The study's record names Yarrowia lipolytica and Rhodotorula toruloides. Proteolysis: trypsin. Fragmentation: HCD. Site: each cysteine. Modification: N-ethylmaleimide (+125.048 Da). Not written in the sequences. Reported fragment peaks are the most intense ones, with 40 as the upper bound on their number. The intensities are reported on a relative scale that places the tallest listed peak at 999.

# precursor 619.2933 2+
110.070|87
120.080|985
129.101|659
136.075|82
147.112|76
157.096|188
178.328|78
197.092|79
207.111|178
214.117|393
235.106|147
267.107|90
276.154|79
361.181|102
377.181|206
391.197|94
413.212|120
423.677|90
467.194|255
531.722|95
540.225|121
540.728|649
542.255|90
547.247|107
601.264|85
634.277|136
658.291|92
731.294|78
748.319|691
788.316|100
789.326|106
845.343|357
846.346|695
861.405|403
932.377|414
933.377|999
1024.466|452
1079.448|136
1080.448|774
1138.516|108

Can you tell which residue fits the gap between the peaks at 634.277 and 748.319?
Gap of 114.042 observed, consistent with residue mass 114.043 for asparagine (N).

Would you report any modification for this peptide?
Modifications to report: none.

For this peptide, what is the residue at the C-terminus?
Arginine (R)

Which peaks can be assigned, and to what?
361.181 y3 +GER
547.247 y5 +AD
634.277 y6 +S
748.319 y7 +N
861.405 y8 +L
1024.466 y9 +Y
1138.516 y10 +N
214.117 b2 +VN
377.181 b3 +Y
731.294 y7-NH3
197.092 b2-NH3
391.197 int. NYL
136.075 Y immonium

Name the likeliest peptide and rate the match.
VNYLNSADGER, secure, 99%

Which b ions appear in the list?
b2 and b3.